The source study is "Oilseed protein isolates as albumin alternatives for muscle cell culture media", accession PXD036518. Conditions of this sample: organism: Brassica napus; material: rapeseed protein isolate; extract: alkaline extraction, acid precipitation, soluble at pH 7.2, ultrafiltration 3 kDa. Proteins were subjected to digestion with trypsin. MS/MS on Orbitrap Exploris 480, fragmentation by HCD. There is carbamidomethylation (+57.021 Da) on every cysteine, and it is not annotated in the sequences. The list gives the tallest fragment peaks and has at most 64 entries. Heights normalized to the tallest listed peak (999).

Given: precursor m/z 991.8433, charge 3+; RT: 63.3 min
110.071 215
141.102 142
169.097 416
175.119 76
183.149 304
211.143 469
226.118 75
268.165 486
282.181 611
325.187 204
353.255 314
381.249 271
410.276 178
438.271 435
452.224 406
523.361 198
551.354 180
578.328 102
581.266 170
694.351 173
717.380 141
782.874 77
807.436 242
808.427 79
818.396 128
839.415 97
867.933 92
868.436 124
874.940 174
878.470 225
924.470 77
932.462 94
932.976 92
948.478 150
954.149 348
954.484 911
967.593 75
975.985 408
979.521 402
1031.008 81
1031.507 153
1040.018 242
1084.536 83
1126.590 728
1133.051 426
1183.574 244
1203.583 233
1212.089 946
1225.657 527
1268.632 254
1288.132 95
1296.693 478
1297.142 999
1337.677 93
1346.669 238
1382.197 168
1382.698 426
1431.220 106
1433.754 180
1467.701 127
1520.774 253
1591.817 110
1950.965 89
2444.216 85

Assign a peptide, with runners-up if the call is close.
#1 IPAVGLGTWQSGSQASHAVFTALLEGGYR: almost certain

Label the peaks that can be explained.
1297.142 y25^2; 1212.089 y23^2; 954.484 y28^3+i; 1126.590 y10; 282.181 b3; 1225.657 y11; 268.165 internal-PAV; 1296.693 y12; 211.143 b2; 438.271 b5; 1133.051 y21^2; 1382.698 b14; 169.097 internal-PA; 975.985 y19^2; 452.224 y4; 979.521 y9; 954.149 y28^3; 353.255 a4; 183.149 a2; 381.249 b4; 1268.632 y24^2; 1520.774 y14; 1183.574 y22^2; 1040.018 y20^2; 807.436 y7; 1346.669 y26^2; 1203.583 y23-NH3^2; 878.470 y8; 110.071 imm(H); 325.187 internal-PAVG; 523.361 a6; 551.354 b6; 1433.754 y13; 410.276 a5; 874.940 b18^2; 694.351 y6; 581.266 y5; 1382.197 y27^2; 1031.507 y20-NH3^2; 141.102 internal-PA-CO; 717.380 y13^2; 1591.817 y15; 839.415 b17^2; 1288.132 y25-H2O^2; 932.462 y18^2; 1337.677 y26-H2O^2; 1950.965 y19; 1031.008 y20-H2O^2; 924.470 b19^2; 175.119 y1